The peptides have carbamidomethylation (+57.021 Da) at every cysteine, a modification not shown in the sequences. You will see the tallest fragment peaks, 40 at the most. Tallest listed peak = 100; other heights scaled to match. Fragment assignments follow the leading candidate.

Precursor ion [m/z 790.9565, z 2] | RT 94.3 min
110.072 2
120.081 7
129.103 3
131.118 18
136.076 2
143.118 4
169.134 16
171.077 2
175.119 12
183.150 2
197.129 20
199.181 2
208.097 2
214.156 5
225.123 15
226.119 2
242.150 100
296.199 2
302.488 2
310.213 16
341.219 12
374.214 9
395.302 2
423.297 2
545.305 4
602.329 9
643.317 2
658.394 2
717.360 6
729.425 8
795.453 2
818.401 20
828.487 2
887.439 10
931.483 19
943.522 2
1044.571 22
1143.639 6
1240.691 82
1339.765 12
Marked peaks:
169.134,VP-CO internal
175.119,y1
197.129,VP internal
214.156,a2
225.123,b2-NH3
242.150,b2
296.199,VPV internal
310.213,PVL internal
341.219,b3
374.214,y3
423.297,PVLI internal
602.329,y5
717.360,y6
818.401,y7
931.483,y8
1044.571,y9
1143.639,y10
1240.691,y11
1339.765,y12
Candidate: LQVPVLITDLDQAR
Estimated probability: 99%
Modified residues: none | Monoisotopic mass: 1579.8934 Da | Explained intensity: 83% | Observed mass: 1579.898 Da | Residues whose order the peaks leave open: L1-Q2, L10-D11, Q12-A13
Looks chimeric with: AAVEGLDEVDLTSQDVAIEIQR, 3+, precursor 791.07. Ions: y4 545.305, y5 658.394, y6 729.425, y8 943.522

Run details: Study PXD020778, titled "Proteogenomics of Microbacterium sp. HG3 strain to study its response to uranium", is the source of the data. Origin (species): Microbacterium sp. Peptides were produced with trypsin as the protease. MS instrument: Q Exactive HF.